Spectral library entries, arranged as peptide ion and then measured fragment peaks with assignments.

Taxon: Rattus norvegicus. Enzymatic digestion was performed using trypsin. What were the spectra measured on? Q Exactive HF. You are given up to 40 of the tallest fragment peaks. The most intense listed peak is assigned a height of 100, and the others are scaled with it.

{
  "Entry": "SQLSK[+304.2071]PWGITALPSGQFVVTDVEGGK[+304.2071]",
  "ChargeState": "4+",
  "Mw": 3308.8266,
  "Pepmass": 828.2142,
  "ions": [[120.081, 57, "imm. F"], [216.098, 20, "b2"], [230.170, 9], [259.140, 11], [305.215, 14, "intact tag"], [341.161, 8, "int PWG"], [370.172, 28, "int PSGQ"], [388.288, 20], [451.320, 29, "y1"], [454.245, 9, "int PWGI"], [502.331, 13, "int SK[+304.2071]-H2O"], [508.342, 33, "y2"], [517.241, 15, "int PSGQF"], [520.343, 10, "int SK[+304.2071]"], [565.363, 100, "y3"], [615.415, 8], [616.310, 18, "int PSGQFV"], [626.329, 9, "int PWGITA"], [676.396, 14, "y4-H2O"], [694.406, 80, "y4"], [715.377, 9], [739.415, 18], [793.475, 16, "y5"], [830.506, 22, "b5-H2O"], [848.517, 57, "b5"], [908.501, 18, "y6"], [931.452, 8], [1009.549, 26, "y7"], [1052.083, 10, "b17²⁺"], [1108.611, 13, "y8"], [1255.649, 10], [1301.755, 18, "b9"], [1384.794, 8, "b10-H2O"], [1402.803, 10, "b10"], [1455.829, 22, "b11-H2O"], [1473.841, 29, "b11"], [1568.912, 45, "b12-H2O"], [1586.926, 72, "b12"], [1956.089, 32, "b16"], [2482.401, 19]]
}
Conf.: 0.99

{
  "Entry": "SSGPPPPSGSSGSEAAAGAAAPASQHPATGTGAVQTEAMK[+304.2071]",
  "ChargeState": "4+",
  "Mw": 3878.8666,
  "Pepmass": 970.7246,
  "ions": [[138.055, 14], [204.087, 11], [329.146, 14, "b4"], [408.188, 11, "b5-H2O"], [426.199, 29, "b5"], [451.320, 87, "y1"], [521.246, 21, "int PASQH"], [523.251, 13, "b6"], [582.360, 80, "y2"], [653.397, 82, "y3"], [707.337, 11, "b8"], [782.441, 37, "y4"], [857.363, 11], [883.488, 48, "y5"], [928.401, 11], [954.423, 10], [993.535, 10, "y6-H2O"], [1011.547, 20, "y6"], [1076.512, 25], [1175.583, 25], [1193.503, 14, "b14-H2O"], [1211.517, 35, "b14"], [1264.545, 17, "b15-H2O"], [1282.554, 62, "b15"], [1303.640, 24], [1335.581, 11, "b16-H2O"], [1353.591, 57, "b16"], [1386.674, 12], [1424.629, 34, "b17"], [1463.639, 12, "b18-H2O"], [1481.651, 46, "b18"], [1552.688, 17, "b19"], [1604.766, 12], [1665.881, 41, "y14"], [1802.938, 12, "y15"], [2168.109, 25, "y19-H2O"], [2186.120, 100, "y19"], [2257.160, 28, "y20"], [2328.194, 28, "y21"], [2456.254, 31, "y23"]]
}
Conf.: 0.99